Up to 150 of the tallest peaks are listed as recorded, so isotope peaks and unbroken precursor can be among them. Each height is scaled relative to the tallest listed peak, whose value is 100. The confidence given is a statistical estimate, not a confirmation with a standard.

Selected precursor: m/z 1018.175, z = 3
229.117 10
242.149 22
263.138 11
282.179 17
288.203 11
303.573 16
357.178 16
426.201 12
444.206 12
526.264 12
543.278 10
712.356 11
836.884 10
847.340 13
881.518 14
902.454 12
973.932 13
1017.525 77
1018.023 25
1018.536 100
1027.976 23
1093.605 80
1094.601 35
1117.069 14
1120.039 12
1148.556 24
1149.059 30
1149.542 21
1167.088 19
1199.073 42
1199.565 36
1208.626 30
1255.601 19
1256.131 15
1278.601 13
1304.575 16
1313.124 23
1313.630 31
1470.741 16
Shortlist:
#1 VSIQDITGALGQM(ox)HDYVDPDIFYAVIR - 90%
Bond coverage: 11 of 26
From protein: Indoleamine 2,3-dioxygenase 2 (IDO2, E1BPE1)
Taxon: Bos taurus
Ion assignments: y9 (1093.605), y21^2+ (1199.073), y21^2+ M+1 (1199.565), y9 M+1 (1094.601), y23^2+ M+1 (1313.630), y10 (1208.626), y20^2+ M+1 (1149.059), y20^2+ (1148.556), y17^2+ (1027.976), y23^2+ (1313.124), IQ internal (242.149), y22^2+ (1255.601), b3-18 (282.179), y12 (1470.741), y7 (881.518), SIQD internal (444.206), y19^2+ (1120.039), YV internal (263.138), y2 (288.203), DI internal (229.117), b5 (543.278)

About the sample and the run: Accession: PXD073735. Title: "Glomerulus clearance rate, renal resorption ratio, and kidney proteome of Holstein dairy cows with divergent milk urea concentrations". Species: Bos taurus. The sample: strain: German Holstein; material: kidney cortex and medulla; medium: total mixed ration, 15% crude protein. Digestion of the proteins employed trypsin. Recorded on Q Exactive HF.